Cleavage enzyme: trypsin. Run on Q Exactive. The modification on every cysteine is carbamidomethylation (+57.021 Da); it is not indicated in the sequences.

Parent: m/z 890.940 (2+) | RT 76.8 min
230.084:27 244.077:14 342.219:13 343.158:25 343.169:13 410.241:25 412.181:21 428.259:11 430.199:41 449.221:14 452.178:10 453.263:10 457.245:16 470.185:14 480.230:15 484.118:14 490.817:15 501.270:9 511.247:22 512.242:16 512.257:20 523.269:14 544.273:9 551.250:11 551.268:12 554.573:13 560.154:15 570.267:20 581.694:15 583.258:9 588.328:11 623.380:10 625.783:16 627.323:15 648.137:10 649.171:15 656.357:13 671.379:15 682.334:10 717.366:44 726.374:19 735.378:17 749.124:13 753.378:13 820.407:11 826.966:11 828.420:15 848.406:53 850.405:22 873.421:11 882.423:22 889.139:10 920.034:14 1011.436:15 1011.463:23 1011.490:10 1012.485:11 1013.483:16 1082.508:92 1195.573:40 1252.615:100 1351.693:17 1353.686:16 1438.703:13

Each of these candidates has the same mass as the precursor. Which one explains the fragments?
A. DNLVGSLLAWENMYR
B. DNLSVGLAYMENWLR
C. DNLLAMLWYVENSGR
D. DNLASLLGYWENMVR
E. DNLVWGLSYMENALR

Selected: B, DNLSVGLAYMENWLR.

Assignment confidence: 99%
Assigned peaks: y10 (1252.615) | y8 (1082.508) | y6 (848.406) | y5 (717.366) | b4 (430.199) | y9 (1195.573) | b3 (343.158) | y7 (1011.463) | precursor-NH3 2+ (882.423) | b5-H2O (511.247) | b4-H2O (412.181) | y11 (1351.693) | b5-NH3 (512.242) | y12 (1438.703) | b8-NH3 (753.378) | y4 (588.328) | b7-NH3 (682.334)